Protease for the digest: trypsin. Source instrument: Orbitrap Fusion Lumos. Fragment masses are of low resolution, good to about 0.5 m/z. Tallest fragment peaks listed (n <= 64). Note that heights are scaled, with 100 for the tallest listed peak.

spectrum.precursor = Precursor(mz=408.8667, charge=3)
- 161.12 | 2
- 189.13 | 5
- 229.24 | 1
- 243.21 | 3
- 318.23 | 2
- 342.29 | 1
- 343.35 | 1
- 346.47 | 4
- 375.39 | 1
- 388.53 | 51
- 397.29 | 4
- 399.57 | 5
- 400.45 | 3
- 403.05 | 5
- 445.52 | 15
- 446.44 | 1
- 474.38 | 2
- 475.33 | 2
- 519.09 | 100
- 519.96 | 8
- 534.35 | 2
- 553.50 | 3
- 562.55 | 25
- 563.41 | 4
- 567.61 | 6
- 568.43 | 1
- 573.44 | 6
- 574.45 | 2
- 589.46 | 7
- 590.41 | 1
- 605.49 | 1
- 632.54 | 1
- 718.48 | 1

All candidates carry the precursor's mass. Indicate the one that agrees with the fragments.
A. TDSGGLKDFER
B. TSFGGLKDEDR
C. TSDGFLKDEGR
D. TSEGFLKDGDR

TSFGGLKDEDR, option B. The counts of b and y ions that match are 1 for A, 8 for B, 4 for C and 6 for D.

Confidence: near certain
Assignments:
- a2, 161.12
- b2, 189.13
- y6(2+), 388.53
- p-H2O(3+), 403.05
- y8(2+), 445.52
- y9(2+), 519.09
- y10-H2O(2+), 553.50
- y10(2+), 562.55